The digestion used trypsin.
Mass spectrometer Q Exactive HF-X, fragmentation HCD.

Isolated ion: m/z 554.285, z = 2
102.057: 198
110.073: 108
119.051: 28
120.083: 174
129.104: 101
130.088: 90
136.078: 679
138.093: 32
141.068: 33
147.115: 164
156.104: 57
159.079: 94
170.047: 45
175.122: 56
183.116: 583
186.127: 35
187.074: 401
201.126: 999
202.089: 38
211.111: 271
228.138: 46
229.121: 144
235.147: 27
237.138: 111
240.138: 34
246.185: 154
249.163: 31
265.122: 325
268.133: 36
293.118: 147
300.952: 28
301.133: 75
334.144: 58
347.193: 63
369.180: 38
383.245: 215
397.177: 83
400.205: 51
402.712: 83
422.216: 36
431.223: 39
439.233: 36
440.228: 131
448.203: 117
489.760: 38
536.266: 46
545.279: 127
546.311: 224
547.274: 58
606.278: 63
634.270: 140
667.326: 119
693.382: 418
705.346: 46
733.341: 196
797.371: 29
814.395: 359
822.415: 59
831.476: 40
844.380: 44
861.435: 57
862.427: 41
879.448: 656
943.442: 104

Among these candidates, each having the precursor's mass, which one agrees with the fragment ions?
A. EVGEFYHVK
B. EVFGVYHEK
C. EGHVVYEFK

A fits best. In terms of matched b and y ions, the counts are 10 for A, 5 for B and 3 for C.

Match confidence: 99%
Ions assigned: a1 at 102.057, imm(H) at 110.073, imm(F) at 120.083, y1-H2O at 129.104, y1-NH3 at 130.088, imm(Y) at 136.078, y1 at 147.115, internal GE-CO at 159.079, internal GE at 187.074, a2 at 201.126, b2-H2O at 211.111, b2 at 229.121, internal HV at 237.138, y2 at 246.185, b3-H2O at 268.133, internal YH at 301.133, internal GEF at 334.144, y5++ at 347.193, y3 at 383.245, b4-H2O at 397.177, internal YHV at 400.205, y6-H2O++ at 402.712, y7-H2O++ at 431.223, y7++ at 440.228, internal FYH at 448.203, y8++ at 489.760, precursor-H2O++ at 545.279, y4 at 546.311, internal FYHV at 547.274, y5 at 693.382, b7-H2O at 844.380, y7-H2O at 861.435, y7-NH3 at 862.427, y7 at 879.448, b8-H2O at 943.442